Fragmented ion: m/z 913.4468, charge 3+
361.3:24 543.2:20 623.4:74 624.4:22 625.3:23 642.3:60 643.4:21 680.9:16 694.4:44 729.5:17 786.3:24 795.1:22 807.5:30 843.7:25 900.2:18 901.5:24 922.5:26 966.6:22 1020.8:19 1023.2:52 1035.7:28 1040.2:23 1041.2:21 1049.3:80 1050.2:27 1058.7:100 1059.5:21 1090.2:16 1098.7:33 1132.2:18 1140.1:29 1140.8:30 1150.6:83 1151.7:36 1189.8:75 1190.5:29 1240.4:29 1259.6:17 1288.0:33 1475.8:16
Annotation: 361.3 (y3) | 543.2 (b4) | 623.4 (y5) | 624.4 (y5 M+1) | 625.3 (b5-NH3) | 642.3 (b5) | 643.4 (b5 M+1) | 680.9 (b13++ or y12-H2O++) | 694.4 (y6) | 729.5 (b14-H2O++) | 786.3 (b7) | 795.1 (b15++) | 807.5 (y7) | 900.2 (b17-H2O++) | 922.5 (y8) | 966.6 (b18++) | 1020.8 (y19++) | 1023.2 (b19++) | 1035.7 (y9) | 1040.2 (y20-H2O++) | 1049.3 (y20++) | 1058.7 (b20++) | 1098.7 (y21++) | 1140.1 (b21++) | 1150.6 (y10) | 1151.7 (y10 M+1) | 1189.8 (b22++) | 1240.4 (b23++) | 1259.6 (b12) | 1288.0 (b24-H2O++) | 1475.8 (b14)
Best hit: NWNQVGSSNSNATDIDLDLAYVTLK
Posterior probability: 0.99
PTMs: none | Elemental formula: C118H184N32O43 | Mass error: -0.3 ppm | Explained intensity: 84% | Bond coverage: 15 of 24 | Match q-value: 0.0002 | Observed mass: 2737.319 Da

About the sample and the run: Experimental condition: run type: fraction series; organism: Methanosaeta and Candidatus Velamenicoccus archaeovorus (enrichment culture); material: cells; medium: methanogenic medium with limonene as carbon source; extract: 10 000 S pellet (10kS cells); fraction: gel slice 01. Digestion: trypsin. Acquisition: CID on LTQ Orbitrap Velos. MS2 resolution: low (0.5 m/z tolerance).